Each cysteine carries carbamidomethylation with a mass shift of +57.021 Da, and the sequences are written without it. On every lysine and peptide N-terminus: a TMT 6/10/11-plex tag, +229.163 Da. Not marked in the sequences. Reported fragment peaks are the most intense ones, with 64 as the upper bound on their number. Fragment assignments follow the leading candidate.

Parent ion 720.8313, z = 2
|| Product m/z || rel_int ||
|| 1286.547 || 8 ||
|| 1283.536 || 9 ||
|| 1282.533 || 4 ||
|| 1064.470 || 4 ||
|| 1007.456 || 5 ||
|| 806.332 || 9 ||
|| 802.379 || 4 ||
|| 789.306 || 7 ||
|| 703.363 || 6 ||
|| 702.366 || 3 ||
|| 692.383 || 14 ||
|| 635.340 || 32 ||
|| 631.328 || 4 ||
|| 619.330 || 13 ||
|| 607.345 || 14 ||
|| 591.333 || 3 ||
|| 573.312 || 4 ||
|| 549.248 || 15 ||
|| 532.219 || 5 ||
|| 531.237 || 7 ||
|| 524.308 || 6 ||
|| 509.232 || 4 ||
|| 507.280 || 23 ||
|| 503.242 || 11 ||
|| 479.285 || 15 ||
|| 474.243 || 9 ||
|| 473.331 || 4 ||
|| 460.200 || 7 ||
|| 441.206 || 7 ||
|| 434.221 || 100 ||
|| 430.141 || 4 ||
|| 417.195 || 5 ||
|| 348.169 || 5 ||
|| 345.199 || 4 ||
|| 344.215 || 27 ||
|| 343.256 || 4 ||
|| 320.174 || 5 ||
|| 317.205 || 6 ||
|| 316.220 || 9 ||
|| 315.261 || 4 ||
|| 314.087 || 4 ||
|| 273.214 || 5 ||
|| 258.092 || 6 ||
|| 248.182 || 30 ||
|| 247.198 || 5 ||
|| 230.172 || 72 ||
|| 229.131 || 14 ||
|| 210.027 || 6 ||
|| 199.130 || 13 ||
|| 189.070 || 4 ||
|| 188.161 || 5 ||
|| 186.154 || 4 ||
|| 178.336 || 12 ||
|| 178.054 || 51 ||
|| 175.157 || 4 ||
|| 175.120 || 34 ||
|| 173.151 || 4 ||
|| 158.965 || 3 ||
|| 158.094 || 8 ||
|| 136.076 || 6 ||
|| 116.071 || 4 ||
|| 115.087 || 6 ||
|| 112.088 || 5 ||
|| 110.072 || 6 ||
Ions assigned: y1 = 175.120, y4 = 434.221, y5 = 549.248, y7 = 806.332, b1 = 344.215, b2 = 507.280, b3 = 635.340, b6 = 1007.456, b7 = 1064.470, y1-17 = 158.094, y2-17 = 229.131, y4-17 = 417.195, y5-17 = 532.219, y7-17 = 789.306, a1 = 316.220, a2 = 479.285, a3 = 607.345, GM internal = 189.070, PC internal = 258.092, PCN[Deamidated]G internal = 430.141, imm(R-17) = 112.088, imm(Y) = 136.076, intact tag = 230.172
Top candidate: NYQPCN[Deamidated]GMAR (confidence 99%)
Modified residues: deamidation on N6 | Calculated monoisotopic mass: 1439.6489 Da | Share of listed intensity explained: 57% | Bonds covered: 7 of 9 | Protein's organism: Homo sapiens | Observed mass: 1439.648 Da

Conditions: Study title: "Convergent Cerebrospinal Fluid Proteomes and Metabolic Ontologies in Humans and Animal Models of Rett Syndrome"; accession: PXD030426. Species in the dataset: Homo sapiens and Rattus norvegicus. Cleavage enzyme: trypsin. Data were collected with HCD fragmentation on Orbitrap Fusion Lumos.